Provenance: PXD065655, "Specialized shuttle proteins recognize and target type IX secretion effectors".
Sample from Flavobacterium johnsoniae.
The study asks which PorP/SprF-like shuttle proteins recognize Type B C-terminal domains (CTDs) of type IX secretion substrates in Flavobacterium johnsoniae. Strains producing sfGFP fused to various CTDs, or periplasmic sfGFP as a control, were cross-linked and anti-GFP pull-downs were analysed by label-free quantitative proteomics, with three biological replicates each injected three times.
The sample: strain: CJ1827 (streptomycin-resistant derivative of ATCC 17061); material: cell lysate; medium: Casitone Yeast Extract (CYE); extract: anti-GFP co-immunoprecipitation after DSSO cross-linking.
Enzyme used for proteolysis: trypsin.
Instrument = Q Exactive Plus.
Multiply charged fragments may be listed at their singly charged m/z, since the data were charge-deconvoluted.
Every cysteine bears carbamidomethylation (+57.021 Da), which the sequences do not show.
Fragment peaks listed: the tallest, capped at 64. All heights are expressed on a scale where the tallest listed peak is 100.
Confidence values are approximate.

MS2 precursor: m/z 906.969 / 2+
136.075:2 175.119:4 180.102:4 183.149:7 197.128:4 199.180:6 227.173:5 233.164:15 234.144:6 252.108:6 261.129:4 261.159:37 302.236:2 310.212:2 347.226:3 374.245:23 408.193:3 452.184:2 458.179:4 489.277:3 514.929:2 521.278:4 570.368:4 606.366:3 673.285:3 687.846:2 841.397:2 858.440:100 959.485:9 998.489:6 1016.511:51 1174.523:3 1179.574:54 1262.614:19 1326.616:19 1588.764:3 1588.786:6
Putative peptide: FLLLM(ox)YGTPGTNSGAVR
Certainty: near certain
PTMs: oxidation on M5
Formula: C81H129N21O24S
Monoisotopic mass: 1811.9240 Da
From protein: DUF4374 domain-containing protein (SAMN05444388_10724, A0A1M5QH71)
Measured neutral mass: 1811.923 Da
Order taken from the database: F1-L2, P9-N12, S13-V16
Peaks accounted for: 136.075 [Y immonium] | 175.119 [y1] | 199.180 [LL-CO internal] | 227.173 [LL internal] | 233.164 [a2] | 261.129 [LM(ox) internal] | 261.159 [b2] | 374.245 [b3] | 489.277 [y5] | 570.368 [b5-CH4SO] | 858.440 [y9] | 959.485 [y10] | 998.489 [y11-H2O] | 1016.511 [y11] | 1179.574 [y12] | 1262.614 [y13-CH4SO] | 1326.616 [y13]